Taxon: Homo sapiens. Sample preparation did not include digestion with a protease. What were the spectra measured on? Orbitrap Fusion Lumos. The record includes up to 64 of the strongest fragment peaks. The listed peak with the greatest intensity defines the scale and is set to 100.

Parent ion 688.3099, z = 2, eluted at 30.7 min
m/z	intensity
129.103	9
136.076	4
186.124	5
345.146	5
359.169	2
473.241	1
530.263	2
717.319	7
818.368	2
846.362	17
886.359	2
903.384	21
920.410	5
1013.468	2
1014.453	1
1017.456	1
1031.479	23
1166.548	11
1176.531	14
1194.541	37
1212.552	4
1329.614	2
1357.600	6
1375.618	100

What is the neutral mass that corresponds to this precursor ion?
The value is 1374.605 Da, the product of (m/z − 1.00728) and 2.

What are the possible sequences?
RSDTEQEGKYY
Chance of being right: 99%

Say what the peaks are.
136.076 -> imm. Y | 186.124 -> internal GK | 345.146 -> y2 | 359.169 -> b3 | 473.241 -> y3 | 530.263 -> y4 | 717.319 -> b6 | 818.368 -> a7 | 846.362 -> b7 | 886.359 -> b8-NH3 | 903.384 -> b8 | 1013.468 -> b9-H2O | 1014.453 -> b9-NH3 | 1017.456 -> y8 | 1031.479 -> b9 | 1166.548 -> a10 | 1176.531 -> b10-H2O | 1194.541 -> b10 | 1375.618 -> p

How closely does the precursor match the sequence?
The theoretical value, m/z 688.3099, yields a relative error of +0.1 ppm.

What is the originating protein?
THO complex subunit 5 (THOC5, Q13769), residues 27 to 37.